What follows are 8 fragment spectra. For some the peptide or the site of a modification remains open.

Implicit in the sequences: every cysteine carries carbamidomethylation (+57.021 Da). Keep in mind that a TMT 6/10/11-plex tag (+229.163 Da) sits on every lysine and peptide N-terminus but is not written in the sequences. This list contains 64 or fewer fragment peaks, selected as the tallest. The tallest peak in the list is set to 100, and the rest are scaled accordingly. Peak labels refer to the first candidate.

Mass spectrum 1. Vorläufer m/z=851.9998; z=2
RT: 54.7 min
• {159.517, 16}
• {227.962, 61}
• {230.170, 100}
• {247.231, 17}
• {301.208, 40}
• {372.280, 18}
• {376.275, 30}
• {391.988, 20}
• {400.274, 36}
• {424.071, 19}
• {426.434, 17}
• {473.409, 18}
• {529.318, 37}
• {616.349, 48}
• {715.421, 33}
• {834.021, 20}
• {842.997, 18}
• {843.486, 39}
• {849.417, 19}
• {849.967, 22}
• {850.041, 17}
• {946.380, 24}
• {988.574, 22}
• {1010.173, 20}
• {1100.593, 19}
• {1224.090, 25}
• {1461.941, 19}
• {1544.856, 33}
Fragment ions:
230.170 intact tag
616.349 b4
301.208 b1
843.486 b6
529.318 b3
400.274 b2
715.421 b5
376.275 y1
372.280 a2
842.997 parent-NH3++
What it could be: {"AVESVQQQLNK selected as M+1": "good, 95%"}
Protein's organism: Drosophila melanogaster; Residues whose order the peaks leave open: Q7-N10

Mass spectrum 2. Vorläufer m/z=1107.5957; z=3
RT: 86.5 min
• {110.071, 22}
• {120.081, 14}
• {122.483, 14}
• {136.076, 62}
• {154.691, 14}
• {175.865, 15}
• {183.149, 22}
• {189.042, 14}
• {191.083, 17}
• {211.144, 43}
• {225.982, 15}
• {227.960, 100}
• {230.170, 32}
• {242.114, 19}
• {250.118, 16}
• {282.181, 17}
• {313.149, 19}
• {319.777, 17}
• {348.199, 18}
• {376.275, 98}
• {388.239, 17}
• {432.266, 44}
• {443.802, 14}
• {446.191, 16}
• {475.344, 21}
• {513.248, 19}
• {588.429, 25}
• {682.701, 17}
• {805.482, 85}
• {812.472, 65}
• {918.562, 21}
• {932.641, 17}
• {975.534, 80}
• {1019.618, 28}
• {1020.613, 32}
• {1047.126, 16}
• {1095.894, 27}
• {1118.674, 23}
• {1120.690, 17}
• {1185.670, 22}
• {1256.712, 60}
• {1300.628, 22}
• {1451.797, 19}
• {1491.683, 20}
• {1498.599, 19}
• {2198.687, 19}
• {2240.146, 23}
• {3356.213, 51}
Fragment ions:
376.275 y1
805.482 y5
975.534 b7
812.472 b6
136.076 immonium Y
1256.712 b10
432.266 b2
211.144 internal PL
1020.613 y7 iso1
230.170 intact tag
1019.618 y7
588.429 y3
1118.674 y8
183.149 internal PL-CO
1185.670 b9
475.344 y2
918.562 y6
242.114 internal PGS
313.149 internal APGS
1451.797 y11
282.181 internal PLA
What it could be: {"TTPPSVYPLAPGSAAQTN[Deamidated]SMVTLGCLVK selected as M+1": "fair, 80%", "TTPPSVYPLAPGSAAQ[Deamidated]TNSMVTLGCLVK selected as M+1": "speculative, 5%"}

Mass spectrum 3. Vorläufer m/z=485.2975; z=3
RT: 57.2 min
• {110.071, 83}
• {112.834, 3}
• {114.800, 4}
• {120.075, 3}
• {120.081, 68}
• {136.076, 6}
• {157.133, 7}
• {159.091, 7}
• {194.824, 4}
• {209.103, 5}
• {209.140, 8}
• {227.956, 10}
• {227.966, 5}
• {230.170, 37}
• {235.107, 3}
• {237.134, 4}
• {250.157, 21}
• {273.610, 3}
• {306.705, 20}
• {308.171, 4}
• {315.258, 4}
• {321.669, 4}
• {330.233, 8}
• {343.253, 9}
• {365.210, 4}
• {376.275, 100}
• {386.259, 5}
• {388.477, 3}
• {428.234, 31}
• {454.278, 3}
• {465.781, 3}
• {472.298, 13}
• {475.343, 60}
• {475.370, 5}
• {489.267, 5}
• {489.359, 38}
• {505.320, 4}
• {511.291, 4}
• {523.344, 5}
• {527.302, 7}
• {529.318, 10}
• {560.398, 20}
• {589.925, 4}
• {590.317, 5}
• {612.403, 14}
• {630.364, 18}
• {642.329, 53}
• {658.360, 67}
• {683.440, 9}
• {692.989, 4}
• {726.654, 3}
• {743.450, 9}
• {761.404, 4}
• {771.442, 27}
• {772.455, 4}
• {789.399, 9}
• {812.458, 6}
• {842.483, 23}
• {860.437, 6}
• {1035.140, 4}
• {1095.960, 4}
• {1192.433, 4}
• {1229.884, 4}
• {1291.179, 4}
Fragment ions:
376.275 y1
110.071 immonium H
658.360 b4
475.343 y2
230.170 intact tag
771.442 b5
842.483 b6
306.705 y3++
630.364 a4
612.403 y3
472.298 b2
529.318 b3
683.440 y4
743.450 a5
343.253 b1
209.140 internal HV-CO
209.103 internal AH
315.258 a1
237.134 internal HV
308.171 internal AHV
What it could be: {"LQ[Deamidated]GEIAHVK": "firm, 99%"}
Error: +0.0 ppm; Protein's organism: Homo sapiens; Residues whose order the peaks leave open: none

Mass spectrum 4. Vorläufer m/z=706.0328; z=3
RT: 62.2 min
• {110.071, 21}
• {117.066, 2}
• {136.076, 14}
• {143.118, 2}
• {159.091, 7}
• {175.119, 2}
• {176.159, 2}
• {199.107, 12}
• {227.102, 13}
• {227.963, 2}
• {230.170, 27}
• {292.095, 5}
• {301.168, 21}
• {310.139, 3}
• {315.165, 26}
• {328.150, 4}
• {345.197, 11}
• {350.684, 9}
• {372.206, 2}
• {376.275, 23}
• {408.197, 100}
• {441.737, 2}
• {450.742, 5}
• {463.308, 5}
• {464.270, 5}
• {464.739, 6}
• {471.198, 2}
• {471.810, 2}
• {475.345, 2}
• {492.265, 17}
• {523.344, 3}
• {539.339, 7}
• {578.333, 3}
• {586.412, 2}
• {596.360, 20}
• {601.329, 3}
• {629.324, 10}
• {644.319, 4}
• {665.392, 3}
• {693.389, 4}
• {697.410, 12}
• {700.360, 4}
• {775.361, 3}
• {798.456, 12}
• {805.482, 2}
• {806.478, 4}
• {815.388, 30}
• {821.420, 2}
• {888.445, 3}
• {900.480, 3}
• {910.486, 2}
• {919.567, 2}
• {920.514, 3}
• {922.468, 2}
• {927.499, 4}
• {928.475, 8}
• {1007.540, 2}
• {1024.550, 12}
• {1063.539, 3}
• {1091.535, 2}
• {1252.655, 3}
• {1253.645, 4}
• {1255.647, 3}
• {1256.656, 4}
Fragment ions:
408.197 b5++
815.388 b5
230.170 intact tag
315.165 b3++
376.275 y1
110.071 immonium H
596.360 y3
492.265 b2
136.076 immonium Y
227.102 internal PE
798.456 y5
1024.550 y7
199.107 internal PE-CO
697.410 y4
345.197 b1
629.324 b3
350.684 b4++
928.475 b6
539.339 y2
464.739 b6++
464.270 a2
927.499 y6
328.150 internal PET
700.360 b4
601.329 a3
310.139 internal PET-H2O
1063.539 a7
900.480 a6
471.198 internal FHAD
1091.535 b7
What it could be: {"DFHADLYPETTGYK selected as M+1": "firm, 99%"}
Residues whose order the peaks leave open: none

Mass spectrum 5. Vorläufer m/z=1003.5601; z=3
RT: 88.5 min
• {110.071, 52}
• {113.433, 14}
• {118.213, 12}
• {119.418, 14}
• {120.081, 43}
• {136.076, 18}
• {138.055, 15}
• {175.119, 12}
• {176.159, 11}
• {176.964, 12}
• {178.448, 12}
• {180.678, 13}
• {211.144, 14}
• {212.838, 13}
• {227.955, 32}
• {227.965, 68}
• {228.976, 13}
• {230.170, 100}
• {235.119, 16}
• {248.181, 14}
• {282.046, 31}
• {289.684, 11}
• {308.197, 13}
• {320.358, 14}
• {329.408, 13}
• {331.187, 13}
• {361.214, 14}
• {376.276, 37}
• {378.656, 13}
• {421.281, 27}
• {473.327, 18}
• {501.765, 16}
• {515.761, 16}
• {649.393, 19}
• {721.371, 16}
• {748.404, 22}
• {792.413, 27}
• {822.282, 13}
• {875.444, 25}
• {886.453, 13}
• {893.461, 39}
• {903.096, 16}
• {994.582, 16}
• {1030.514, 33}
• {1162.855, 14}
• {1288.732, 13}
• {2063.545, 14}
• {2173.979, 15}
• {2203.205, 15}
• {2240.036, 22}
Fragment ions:
230.170 intact tag
110.071 immonium H
120.081 immonium F
893.461 b6
376.276 y1
1030.514 b7
792.413 b5
421.281 internal PPIL
875.444 b6-H2O
748.404 y4
649.393 internal PPILID
721.371 b4
515.761 b7++
308.197 internal PPI
What it could be: {"TNFEATHPPILIDNGLAILENEK selected as M+1": "fair, 80%", "TNFEATHPPILIDN[Deamidated]GLAILENEK": "speculative, 5%"}
A deamidated peptide is hard to tell from a heavier isotope of the unmodified one.
Protein's organism: Drosophila melanogaster

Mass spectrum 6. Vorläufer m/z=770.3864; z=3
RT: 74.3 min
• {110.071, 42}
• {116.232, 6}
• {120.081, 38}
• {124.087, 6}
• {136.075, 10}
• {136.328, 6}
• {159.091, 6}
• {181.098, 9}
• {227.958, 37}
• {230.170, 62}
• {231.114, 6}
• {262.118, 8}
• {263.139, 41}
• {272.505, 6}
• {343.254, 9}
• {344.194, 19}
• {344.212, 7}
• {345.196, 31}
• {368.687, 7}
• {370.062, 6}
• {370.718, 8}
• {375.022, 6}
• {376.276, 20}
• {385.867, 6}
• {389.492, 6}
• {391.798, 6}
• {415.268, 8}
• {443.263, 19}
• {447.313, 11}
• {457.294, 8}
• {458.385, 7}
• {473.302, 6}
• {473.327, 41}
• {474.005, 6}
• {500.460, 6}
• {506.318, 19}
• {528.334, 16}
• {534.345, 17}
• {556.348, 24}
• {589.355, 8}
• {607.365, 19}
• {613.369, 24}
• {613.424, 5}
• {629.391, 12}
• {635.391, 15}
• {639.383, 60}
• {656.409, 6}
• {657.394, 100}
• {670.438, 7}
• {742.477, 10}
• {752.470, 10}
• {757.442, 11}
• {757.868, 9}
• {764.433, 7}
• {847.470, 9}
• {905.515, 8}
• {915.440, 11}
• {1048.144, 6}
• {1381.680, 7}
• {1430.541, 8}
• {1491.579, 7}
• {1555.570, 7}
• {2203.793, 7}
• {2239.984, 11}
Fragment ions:
230.170 intact tag
120.081 immonium F
376.276 y1
534.345 y3
528.334 b3
635.391 y4
757.442 b5
447.313 y2
847.470 y6-CH4SO
457.294 b2
764.433 y5
344.212 b1
What it could be: {"NLATQFN[Deamidated]CAFM[Oxidation]ETSAK selected as M+1": "fair, 75%", "NLATQFNCAFM[Oxidation]ETSAK selected as M+2": "speculative, 15%"}
A deamidated peptide is hard to tell from a heavier isotope of the unmodified one.
Protein's organism: Drosophila melanogaster

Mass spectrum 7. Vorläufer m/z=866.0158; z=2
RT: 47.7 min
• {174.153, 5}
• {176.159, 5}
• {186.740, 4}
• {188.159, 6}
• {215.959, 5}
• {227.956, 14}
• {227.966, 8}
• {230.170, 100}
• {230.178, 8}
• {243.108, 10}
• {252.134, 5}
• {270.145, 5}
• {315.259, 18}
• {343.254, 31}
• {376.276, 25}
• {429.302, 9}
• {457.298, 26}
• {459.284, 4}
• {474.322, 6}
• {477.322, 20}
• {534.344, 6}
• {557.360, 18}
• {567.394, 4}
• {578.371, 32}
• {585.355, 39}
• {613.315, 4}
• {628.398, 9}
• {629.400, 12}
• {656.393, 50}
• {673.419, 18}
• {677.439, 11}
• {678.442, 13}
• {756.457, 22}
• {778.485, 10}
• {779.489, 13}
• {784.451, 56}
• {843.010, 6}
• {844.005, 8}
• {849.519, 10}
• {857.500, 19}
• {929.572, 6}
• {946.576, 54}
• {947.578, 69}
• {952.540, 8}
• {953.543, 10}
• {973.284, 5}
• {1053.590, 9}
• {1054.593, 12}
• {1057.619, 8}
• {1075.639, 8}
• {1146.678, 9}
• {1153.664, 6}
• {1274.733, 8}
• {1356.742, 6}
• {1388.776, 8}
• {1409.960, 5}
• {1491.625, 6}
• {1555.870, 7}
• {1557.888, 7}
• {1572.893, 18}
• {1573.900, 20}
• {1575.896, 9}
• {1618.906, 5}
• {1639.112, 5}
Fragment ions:
230.170 intact tag
947.578 y7 iso1
784.451 b5
946.576 y7
656.393 b4
585.355 b3
578.371 y3
343.254 b1
457.298 b2
376.276 y1
756.457 a5
477.322 y2
315.259 a1
557.360 a3
678.442 y4 iso1
779.489 y5 iso1
1054.593 b8 iso1
629.400 a4 iso1
677.439 y4
778.485 y5
243.108 internal NQ
953.543 b7 iso1
849.519 y6
628.398 a4
429.302 a2
1053.590 b8
952.540 b7
252.134 internal PAT-H2O
270.145 internal PAT
What it could be: {"LNQAQPATVTTK selected as M+1": "firm, 99%"}
Protein's organism: Drosophila melanogaster; Residues whose order the peaks leave open: none

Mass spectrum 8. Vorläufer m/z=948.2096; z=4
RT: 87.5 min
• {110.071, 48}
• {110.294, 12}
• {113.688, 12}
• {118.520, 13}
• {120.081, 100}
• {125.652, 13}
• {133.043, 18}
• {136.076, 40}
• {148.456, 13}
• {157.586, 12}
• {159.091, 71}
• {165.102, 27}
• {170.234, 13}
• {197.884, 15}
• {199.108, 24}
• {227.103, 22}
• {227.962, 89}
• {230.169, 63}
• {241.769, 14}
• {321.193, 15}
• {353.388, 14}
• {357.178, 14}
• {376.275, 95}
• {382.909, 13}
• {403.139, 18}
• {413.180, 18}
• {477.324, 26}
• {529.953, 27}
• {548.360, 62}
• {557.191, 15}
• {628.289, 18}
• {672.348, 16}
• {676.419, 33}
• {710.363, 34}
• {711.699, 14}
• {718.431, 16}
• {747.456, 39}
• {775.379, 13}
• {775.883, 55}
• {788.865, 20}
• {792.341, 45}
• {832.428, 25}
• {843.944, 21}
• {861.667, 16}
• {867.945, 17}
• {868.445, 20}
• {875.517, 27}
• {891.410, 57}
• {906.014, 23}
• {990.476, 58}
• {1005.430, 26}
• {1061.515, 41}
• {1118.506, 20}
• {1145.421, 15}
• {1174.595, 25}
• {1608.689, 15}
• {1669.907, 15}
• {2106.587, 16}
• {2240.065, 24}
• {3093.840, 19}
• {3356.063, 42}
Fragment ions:
376.275 y1
159.091 immonium W
230.169 intact tag
548.360 y3
990.476 b7
891.410 b6
792.341 b5
1061.515 b8
136.076 immonium Y
747.456 y5
676.419 y4
875.517 y6
477.324 y2
1174.595 b9
403.139 internal CNQ
413.180 internal PEW
133.043 immonium C(cam)
What it could be: {"SADECVVALCNQWYLNYGEPEWQAQATK selected as M+1": "good, 90%"}
Residues whose order the peaks leave open: S1-C5, C10-W22

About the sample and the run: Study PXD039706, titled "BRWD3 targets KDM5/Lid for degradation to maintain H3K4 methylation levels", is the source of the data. The sample was prepared from Drosophila melanogaster. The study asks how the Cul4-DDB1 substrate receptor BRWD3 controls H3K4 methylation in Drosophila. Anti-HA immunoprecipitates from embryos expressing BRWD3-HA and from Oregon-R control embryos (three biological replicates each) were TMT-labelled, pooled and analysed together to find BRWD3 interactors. Experimental condition: material: embryos; time: 18-24 h after egg laying; extract: anti-HA immunoprecipitation; mixed conditions: BRWD3-HA IP and Oregon-R control IP, 3 replicates each. Peptides were generated by digestion with trypsin. Note that the data were acquired on Orbitrap Fusion with HCD fragmentation.